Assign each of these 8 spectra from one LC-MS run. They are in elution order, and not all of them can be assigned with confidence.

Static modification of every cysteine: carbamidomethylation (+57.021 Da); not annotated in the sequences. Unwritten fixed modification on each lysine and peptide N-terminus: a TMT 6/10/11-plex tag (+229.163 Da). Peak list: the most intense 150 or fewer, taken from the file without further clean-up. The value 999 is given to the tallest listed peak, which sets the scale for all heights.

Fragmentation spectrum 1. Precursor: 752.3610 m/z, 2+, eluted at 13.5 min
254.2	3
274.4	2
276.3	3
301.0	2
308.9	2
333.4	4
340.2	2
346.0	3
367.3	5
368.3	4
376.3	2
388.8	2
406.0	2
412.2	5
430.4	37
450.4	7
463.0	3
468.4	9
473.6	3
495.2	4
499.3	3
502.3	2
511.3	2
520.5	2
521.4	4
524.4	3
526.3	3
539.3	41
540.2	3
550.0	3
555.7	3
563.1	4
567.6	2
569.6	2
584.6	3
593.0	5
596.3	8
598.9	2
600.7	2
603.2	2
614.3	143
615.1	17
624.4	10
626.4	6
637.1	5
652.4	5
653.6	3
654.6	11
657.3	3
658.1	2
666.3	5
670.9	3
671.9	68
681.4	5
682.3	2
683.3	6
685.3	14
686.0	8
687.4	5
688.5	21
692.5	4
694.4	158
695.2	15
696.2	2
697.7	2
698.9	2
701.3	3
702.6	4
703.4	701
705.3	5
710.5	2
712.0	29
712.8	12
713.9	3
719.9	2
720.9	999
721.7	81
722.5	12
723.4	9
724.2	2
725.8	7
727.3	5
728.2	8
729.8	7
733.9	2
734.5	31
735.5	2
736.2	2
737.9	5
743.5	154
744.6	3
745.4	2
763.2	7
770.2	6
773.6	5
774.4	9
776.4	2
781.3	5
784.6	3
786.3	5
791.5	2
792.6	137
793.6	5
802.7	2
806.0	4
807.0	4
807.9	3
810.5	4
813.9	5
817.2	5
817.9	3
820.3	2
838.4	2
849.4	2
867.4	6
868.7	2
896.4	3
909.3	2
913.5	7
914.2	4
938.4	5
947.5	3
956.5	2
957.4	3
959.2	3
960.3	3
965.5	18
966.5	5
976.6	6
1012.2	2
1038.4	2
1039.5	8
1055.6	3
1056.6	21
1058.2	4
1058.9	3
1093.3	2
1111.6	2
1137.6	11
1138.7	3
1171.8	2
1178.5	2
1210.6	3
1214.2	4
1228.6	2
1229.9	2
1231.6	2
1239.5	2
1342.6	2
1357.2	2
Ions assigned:
- precursor-H3PO4++, 703.4
- precursor-H2O++, 743.5
- y6, 614.3
- b6-H3PO4, 792.6
- b3, 539.3
- y4, 430.4
- b8-H2O, 1056.6
- b6-H3PO4 13C, 793.6
- b3 13C, 540.2
Call: HTAPSS[+79.9663]PSPGTR - 80%; alternatively HTAPS[+79.9663]SPSPGTR - 5%
Observed mass: 1502.707 Da

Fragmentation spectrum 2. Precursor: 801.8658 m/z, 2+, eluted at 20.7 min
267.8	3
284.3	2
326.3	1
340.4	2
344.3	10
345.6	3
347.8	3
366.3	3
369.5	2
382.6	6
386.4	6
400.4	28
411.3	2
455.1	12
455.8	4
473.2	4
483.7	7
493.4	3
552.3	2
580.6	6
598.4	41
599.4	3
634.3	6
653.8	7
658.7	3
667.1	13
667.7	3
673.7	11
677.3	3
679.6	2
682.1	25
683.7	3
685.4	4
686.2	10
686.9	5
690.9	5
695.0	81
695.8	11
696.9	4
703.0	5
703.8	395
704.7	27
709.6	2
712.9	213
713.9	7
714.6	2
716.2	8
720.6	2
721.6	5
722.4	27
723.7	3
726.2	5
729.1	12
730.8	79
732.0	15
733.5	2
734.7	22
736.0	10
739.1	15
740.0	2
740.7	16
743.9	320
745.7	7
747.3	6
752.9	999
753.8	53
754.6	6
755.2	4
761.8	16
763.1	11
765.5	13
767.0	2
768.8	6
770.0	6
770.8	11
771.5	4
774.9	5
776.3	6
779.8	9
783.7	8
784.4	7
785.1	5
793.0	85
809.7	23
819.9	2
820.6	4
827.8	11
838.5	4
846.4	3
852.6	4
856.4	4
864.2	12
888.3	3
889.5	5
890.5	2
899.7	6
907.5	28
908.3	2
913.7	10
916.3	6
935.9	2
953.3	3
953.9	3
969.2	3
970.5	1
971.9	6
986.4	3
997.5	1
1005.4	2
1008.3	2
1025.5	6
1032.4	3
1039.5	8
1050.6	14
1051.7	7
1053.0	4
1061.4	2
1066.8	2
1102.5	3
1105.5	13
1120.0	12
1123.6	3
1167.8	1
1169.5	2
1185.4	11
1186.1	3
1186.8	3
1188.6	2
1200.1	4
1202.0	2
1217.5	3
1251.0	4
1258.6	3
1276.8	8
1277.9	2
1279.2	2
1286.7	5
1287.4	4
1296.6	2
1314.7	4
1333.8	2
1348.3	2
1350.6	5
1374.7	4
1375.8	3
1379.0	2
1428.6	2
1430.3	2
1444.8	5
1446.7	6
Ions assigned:
- precursor-H3PO4++, 752.9
- precursor-H2O++, 793.0
- y5, 598.4
- y3, 400.4
- b6-H3PO4, 907.5
- y5 13C, 599.4
- b6-H3PO4 13C, 908.3
Call: RS[+79.9663]PTSS[+79.9663]PTPQR - 75%; alternatively RS[+79.9663]PTSSPT[+79.9663]PQR - 5%
Observed mass: 1601.717 Da

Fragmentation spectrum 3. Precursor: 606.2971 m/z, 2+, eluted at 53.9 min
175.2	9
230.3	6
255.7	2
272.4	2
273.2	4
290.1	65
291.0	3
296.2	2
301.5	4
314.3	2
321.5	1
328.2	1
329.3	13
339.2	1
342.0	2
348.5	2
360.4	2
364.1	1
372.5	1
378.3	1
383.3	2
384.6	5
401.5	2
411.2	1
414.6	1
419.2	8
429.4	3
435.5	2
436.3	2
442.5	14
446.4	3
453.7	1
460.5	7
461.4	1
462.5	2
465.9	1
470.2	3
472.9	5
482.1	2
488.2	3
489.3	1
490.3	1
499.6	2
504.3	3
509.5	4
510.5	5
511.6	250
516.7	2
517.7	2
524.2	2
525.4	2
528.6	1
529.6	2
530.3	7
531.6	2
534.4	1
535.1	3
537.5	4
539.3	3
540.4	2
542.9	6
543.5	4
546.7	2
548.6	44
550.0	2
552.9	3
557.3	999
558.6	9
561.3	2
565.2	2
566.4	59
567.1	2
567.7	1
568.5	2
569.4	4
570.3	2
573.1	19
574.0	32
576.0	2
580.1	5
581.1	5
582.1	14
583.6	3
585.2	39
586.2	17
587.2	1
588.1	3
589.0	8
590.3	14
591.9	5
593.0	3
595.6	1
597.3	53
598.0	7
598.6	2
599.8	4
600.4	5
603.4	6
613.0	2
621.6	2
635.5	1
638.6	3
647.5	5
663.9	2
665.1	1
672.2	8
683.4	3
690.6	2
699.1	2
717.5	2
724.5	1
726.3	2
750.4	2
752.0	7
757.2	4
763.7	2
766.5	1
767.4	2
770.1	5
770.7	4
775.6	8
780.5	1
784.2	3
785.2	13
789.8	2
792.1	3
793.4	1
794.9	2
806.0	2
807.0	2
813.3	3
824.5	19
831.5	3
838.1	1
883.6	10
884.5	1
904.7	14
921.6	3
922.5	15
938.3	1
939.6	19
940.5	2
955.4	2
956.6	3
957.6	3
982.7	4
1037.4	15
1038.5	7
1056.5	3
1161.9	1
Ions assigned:
- precursor-H3PO4++, 557.3
- b3-H3PO4, 511.6
- y2, 290.1
- precursor-H2O++, 597.3
- y5-H2O, 585.2
- y5-H2O 13C, 586.2
Call: VIS[+79.9663]PSEDR - 90%; alternatively VISPS[+79.9663]EDR - 5%
Observed mass: 1210.580 Da

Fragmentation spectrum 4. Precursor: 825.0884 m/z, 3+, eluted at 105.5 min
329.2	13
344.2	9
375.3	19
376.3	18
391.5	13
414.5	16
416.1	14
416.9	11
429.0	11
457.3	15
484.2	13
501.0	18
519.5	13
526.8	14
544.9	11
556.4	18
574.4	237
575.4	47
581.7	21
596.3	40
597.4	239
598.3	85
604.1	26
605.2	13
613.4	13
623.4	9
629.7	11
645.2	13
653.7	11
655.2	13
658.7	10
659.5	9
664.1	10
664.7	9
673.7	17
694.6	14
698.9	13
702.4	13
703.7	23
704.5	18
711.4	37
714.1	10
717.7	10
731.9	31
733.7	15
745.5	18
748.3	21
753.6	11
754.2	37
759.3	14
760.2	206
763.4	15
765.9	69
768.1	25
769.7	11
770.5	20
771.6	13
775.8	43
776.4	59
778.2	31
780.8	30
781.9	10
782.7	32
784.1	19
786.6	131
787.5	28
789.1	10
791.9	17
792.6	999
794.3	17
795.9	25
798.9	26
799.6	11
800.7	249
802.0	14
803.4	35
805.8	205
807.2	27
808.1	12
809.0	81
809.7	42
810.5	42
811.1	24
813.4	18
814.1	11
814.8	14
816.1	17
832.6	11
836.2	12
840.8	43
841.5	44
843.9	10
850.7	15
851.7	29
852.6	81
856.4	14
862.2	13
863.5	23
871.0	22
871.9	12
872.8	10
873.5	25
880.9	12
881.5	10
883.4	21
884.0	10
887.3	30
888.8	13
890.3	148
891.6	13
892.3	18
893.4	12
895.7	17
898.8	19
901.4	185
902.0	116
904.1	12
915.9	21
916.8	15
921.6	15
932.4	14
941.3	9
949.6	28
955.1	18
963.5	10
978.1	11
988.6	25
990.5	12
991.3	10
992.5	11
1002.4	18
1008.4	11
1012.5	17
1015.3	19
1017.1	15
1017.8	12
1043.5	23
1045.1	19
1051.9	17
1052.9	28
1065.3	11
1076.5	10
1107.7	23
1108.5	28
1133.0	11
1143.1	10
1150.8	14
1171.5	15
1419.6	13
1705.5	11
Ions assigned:
- precursor-H3PO4+++, 792.6
- b4-H3PO4, 597.4
- y3, 574.4
- b12++, 760.2
- b15-H3PO4++, 901.4
- y14++, 890.3
- b4-H3PO4 13C, 598.3
- y3 13C, 575.4
- b13-H3PO4++, 754.2
- b13++, 803.4
- b14-H3PO4++, 811.1
- y5-H3PO4, 770.5
- y5-H3PO4 13C, 771.6
Call: NLGT[+79.9663]PTSSTPRPSIT[+79.9663]PTK - 40%; alternatively NLGTPTSS[+79.9663]TPRPSIT[+79.9663]PTK - 25%; alternatively NLGTPTSST[+79.9663]PRPSIT[+79.9663]PTK - 25%; alternatively NLGTPTS[+79.9663]STPRPSIT[+79.9663]PTK - 5%
Observed mass: 2472.243 Da

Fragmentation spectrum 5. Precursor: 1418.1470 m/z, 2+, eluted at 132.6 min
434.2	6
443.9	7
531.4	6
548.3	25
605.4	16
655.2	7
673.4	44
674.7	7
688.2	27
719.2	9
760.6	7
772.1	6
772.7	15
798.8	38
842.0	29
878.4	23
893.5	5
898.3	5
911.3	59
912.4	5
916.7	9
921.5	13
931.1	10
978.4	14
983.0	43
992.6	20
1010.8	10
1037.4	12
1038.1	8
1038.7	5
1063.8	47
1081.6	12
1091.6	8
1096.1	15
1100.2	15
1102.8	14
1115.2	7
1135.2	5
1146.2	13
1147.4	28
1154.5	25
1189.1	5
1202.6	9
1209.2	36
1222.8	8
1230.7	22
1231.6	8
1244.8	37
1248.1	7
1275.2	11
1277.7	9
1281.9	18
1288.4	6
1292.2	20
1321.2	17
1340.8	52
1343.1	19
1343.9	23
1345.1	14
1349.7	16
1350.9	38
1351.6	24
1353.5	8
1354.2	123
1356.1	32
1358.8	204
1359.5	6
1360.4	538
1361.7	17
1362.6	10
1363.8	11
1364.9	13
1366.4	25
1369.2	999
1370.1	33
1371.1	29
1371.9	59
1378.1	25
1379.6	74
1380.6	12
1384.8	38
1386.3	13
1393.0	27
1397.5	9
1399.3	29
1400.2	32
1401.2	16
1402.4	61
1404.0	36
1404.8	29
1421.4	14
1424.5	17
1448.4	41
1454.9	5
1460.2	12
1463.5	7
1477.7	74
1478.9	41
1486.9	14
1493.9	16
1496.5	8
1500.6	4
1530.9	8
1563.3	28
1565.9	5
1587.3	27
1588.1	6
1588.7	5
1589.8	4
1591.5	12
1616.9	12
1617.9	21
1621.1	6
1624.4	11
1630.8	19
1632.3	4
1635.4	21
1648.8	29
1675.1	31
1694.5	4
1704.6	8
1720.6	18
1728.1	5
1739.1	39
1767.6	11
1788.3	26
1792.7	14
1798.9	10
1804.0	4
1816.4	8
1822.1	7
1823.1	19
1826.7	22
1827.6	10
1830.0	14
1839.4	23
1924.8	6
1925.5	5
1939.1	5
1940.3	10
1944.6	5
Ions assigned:
- precursor-H3PO4++, 1369.2
- y11, 1358.8
- b12-H3PO4, 1379.6
- b12, 1477.7
- y11-H2O, 1340.8
- b8-H2O, 1063.8
- b4, 673.4
- y10, 1244.8
- y4, 548.3
- b9-H2O, 1230.7
- b16-H3PO4, 1826.7
- y8-H2O, 992.6
- b12-H3PO4 13C, 1380.6
- b16-H3PO4 13C, 1827.6
Call: NVTESSSFS[+79.9663]GGDNPHVLYSPEFR - 35%; alternatively NVTESS[+79.9663]SFSGGDNPHVLYSPEFR - 20%; alternatively NVTES[+79.9663]SSFSGGDNPHVLYSPEFR - 20%; alternatively NVTESSS[+79.9663]FSGGDNPHVLYSPEFR - 15%
Observed mass: 2834.279 Da

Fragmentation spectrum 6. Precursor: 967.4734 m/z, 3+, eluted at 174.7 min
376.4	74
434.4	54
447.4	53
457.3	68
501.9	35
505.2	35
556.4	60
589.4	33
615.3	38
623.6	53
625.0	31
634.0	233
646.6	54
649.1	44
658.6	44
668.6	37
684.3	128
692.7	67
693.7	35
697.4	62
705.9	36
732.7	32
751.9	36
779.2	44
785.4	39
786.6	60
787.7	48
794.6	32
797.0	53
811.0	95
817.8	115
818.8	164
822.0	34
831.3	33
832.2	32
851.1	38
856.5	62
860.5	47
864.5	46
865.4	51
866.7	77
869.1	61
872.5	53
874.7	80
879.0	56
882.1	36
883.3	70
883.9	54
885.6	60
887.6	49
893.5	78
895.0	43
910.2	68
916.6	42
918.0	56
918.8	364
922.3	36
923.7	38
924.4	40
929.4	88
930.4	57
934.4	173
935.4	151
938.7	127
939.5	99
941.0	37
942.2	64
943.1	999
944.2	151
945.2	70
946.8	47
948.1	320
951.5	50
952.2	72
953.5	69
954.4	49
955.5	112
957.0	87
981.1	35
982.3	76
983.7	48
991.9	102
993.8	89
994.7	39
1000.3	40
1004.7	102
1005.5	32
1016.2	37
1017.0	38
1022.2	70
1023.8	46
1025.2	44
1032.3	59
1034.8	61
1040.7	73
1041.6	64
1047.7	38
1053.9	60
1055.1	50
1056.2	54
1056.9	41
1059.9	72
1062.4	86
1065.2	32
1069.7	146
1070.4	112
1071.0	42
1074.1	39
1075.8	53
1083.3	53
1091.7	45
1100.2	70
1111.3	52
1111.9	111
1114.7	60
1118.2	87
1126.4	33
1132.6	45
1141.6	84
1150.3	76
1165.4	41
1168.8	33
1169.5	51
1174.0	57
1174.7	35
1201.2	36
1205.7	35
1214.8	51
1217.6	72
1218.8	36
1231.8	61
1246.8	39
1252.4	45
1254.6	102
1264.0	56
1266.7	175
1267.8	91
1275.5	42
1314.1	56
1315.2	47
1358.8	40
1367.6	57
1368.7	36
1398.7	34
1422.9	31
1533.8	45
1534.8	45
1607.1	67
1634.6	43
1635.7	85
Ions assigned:
- y9++, 634.0
- y9, 1266.7
- y10++, 684.3
- b13++, 817.8
- y9 13C, 1267.8
- y6, 953.5
- y10, 1367.6
- y2, 447.4
- y8, 1169.5
- y6 13C, 954.4
- b12 13C, 1534.8
- b12, 1533.8
- y10 13C, 1368.7
Call: MQVPTAEEMSSLTPESS[+79.9663]PELAK - 95%
Observed mass: 2899.398 Da

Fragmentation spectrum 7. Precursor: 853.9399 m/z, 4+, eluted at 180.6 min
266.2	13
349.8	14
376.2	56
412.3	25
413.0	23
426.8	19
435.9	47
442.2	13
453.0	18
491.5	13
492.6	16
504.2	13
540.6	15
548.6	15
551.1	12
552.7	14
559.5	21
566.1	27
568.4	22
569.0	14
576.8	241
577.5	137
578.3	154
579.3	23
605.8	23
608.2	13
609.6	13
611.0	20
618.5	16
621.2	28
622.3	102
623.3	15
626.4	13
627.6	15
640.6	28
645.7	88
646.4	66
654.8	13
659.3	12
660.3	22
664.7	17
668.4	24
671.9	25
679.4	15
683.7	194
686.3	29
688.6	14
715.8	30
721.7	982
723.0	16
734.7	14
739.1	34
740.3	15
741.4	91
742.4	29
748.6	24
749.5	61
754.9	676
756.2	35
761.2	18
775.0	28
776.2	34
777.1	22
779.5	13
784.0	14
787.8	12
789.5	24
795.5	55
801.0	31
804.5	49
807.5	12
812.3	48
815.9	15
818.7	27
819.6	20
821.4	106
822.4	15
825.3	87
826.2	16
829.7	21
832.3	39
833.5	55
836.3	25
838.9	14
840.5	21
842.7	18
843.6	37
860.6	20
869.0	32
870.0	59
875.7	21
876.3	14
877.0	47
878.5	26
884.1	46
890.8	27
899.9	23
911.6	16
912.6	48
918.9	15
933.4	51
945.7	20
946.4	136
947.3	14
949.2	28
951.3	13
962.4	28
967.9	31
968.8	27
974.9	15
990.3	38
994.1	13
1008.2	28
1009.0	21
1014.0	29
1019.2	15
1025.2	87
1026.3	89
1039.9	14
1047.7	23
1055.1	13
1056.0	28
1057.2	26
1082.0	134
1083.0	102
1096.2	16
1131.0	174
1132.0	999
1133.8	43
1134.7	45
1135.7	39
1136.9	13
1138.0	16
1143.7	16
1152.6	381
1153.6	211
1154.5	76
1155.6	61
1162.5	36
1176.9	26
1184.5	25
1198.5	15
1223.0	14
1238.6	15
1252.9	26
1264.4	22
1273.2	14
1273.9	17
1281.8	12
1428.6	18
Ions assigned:
- y8, 1152.6
- y8++, 576.8
- y8 13C, 1153.6
- b19++ or b20-H3PO4++, 1131.0
- y3, 578.3
- b19-H3PO4++ or b18++, 1082.0
- y4, 741.4
- b17++, 1025.2
- y1, 376.2
- y4 13C, 742.4
- b10-H3PO4++, 605.8
- y3 13C, 579.3
Call: VQVDGSIGRS[+79.9663]PTDEIANLVPSVQYSDK - 70%; alternatively VQVDGS[+79.9663]IGRSPTDEIANLVPSVQYSDK - 25%
Observed mass: 3411.730 Da

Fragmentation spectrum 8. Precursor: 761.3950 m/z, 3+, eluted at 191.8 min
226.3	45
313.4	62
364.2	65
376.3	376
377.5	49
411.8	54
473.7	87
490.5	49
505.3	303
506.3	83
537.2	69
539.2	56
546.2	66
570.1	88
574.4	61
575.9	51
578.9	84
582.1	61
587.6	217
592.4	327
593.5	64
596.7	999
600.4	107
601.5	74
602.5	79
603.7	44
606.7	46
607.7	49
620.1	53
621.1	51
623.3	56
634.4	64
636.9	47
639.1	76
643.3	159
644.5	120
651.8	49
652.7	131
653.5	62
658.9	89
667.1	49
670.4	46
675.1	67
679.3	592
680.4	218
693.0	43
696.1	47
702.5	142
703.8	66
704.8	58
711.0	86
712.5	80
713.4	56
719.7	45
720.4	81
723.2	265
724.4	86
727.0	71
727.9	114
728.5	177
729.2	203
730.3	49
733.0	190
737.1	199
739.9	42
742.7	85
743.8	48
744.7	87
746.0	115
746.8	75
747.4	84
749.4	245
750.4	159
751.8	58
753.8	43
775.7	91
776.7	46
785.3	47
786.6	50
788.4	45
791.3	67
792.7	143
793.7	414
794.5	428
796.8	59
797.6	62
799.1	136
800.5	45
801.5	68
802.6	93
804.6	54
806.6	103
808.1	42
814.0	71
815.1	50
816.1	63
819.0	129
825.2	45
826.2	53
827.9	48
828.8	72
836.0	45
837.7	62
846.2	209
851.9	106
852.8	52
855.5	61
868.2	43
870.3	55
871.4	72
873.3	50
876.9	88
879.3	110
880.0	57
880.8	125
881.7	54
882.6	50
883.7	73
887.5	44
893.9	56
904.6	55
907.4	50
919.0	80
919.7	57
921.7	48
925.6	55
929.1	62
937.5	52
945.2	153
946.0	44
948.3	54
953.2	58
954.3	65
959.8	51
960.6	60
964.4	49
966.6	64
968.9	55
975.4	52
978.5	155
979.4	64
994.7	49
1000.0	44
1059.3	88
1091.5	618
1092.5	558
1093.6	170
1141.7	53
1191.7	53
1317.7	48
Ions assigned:
- y9++, 596.7
- b7, 1091.5
- y4, 679.3
- b12-H2O++, 793.7
- y1, 376.3
- y3, 592.4
- y2, 505.3
- y4 13C, 680.4
- b13++, 846.2
- b6, 978.5
- b10++, 702.5
- y10++, 652.7
- b11++, 746.0
- b12++, 802.6
- b9++, 658.9
- y2 13C, 506.3
- y3 13C, 593.5
- b6 13C, 979.4
- y3-H2O, 574.4
- y9, 1191.7
Call: LSS[+79.9663]FSFLPQSSLSSEK - 40%; alternatively LS[+79.9663]SFSFLPQSSLSSEK - 40%; alternatively LSSFS[+79.9663]FLPQSSLSSEK - 15%
Observed mass: 2281.163 Da

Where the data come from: The sample material stems from Mus musculus. Striatum lysed in RIPA, acetone precipitated, reduced/alkylated, trypsin digested, TMT labelled and pooled; phosphopeptides enriched with Fe-NTA; nanoLC on PepMap C18 (240 min gradient), Orbitrap Fusion SPS-MS3. Sample conditions: material: striatum; treatment: L-DOPA; extract: phosphopeptide enrichment (Fe-NTA). Proteins were cut into peptides with trypsin. Fragment spectra were generated by CID and measured on Orbitrap Fusion. Fragment masses are of low resolution, good to about 0.5 m/z.